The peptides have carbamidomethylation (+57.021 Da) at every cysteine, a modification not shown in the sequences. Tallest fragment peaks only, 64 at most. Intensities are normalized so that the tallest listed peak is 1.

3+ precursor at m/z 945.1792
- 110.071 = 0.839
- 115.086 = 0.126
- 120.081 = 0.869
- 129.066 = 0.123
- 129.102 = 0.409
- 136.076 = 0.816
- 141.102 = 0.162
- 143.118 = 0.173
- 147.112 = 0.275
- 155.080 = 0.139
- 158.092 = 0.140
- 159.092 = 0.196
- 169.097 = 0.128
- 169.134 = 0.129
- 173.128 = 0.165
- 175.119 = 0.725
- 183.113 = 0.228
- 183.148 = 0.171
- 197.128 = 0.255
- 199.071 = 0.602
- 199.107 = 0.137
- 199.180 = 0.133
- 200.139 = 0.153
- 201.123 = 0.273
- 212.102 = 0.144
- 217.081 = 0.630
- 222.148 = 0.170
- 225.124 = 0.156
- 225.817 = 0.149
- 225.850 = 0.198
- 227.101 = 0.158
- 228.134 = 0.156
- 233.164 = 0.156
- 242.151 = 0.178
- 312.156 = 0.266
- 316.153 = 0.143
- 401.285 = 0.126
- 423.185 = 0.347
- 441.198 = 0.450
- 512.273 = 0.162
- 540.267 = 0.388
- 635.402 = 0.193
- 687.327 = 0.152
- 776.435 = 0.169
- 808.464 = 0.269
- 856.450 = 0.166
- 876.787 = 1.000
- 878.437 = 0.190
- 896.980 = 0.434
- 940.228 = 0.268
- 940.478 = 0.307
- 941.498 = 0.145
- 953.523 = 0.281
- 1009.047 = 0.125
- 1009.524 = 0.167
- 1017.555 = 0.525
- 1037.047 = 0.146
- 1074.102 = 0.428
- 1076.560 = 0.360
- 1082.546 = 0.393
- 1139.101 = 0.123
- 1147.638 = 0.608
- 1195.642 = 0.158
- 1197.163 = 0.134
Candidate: (-17.03)-QLSEVFIQLPSRKELPEYYELIR, probability 90%
Mods: cyclisation to pyroglutamate on the N-terminus
Molecular formula: C132H205N31O38
Precursor error: +3.4 ppm
Matched intensity: 59%
Backbone bonds with an ion: 13 of 22
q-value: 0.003
Precursor neutral mass: 2832.516 Da
Order not fixed by the main ion series: Q1-L2, P10-E14, P16-E17, Y18-E20
What each peak is: 120.081 Imm-F, 136.076 Imm-Y, 175.119 y1+, 217.081 int(SE), 1147.638 y18++, 199.071 int(SE-H2O), 1017.555 y16++, 441.198 b4+, 896.980 y14++, 1074.102 y17++, 1082.546 y8+, 540.267 b5+, 423.185 b4-H2O+, 953.523 y15++, 201.123 int(LS), 312.156 b3+, 197.128 a2+, 183.113 int(LS-H2O), 242.151 int(IQ), 856.450 y6+, 173.128 int(LS-CO), 512.273 a5+, 227.101 int(PE), 1195.642 y9+, 225.124 b2+, 687.327 b6+, 316.153 int(SEV), 158.092 y1-NH3+, 199.107 int(PE-CO), 1197.163 y19++, 401.285 y3+, 1009.047 y16-NH3++, 1139.101 y18-NH3++

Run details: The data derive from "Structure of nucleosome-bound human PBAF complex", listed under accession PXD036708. Taxonomy: Homo sapiens. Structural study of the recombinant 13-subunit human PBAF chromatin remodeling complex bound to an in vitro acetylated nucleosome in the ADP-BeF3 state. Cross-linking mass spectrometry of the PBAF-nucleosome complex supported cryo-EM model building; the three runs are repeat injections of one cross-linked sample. Sample details: strain: Expi293F; material: purified recombinant PBAF complex bound to acetylated nucleosome; treatment: DSS cross-linking with ADP-BeF3. The digestion used trypsin. Instrument: Q Exactive, HCD.